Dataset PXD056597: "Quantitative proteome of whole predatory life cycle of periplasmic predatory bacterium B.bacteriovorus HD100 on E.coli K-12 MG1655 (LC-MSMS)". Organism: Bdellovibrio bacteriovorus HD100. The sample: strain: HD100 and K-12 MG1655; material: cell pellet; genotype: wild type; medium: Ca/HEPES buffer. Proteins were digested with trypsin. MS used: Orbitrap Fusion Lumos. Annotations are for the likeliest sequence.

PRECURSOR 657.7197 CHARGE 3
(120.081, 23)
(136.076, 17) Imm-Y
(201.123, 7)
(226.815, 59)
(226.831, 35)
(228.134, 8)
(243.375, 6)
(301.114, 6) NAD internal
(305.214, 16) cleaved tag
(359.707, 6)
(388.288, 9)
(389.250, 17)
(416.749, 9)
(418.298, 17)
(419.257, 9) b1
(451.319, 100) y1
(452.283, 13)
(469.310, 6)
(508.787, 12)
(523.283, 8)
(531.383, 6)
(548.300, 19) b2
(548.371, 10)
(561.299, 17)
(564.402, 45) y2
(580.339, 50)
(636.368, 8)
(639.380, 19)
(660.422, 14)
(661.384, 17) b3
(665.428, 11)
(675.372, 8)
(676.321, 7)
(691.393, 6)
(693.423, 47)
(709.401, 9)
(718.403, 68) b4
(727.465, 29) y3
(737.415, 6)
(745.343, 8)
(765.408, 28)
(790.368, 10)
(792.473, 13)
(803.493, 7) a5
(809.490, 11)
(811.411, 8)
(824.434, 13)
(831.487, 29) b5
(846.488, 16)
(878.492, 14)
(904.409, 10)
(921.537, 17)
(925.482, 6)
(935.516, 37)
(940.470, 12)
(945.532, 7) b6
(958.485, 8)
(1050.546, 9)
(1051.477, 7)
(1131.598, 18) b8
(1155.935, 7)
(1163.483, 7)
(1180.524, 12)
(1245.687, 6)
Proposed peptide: [TMTpro]-NELGINADLYLK[TMTpro] (confidence 0.99)
Modifications: a TMTpro tag on the N-terminus and a TMTpro tag on K12
Formula: C77[13C]14H149N17[15N]4O26
Mass error: +2.0 ppm
Share of listed intensity explained: 35%
Bonds covered: 10 of 11
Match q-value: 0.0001
Precursor neutral mass: 1970.137 Da
Residues the ladder does not order: A7-D8
Probable second peptide in the scan: [TMTpro]-FQLVEFNNDGDTLR [z=3] - 389.25 -> y3; 561.30 -> y5; 580.34 -> b2; 676.32 -> y6; 693.42 -> b3; 790.37 -> y7; 904.41 -> y8; 921.54 -> b5; 1051.48 -> y9; 1180.52 -> y10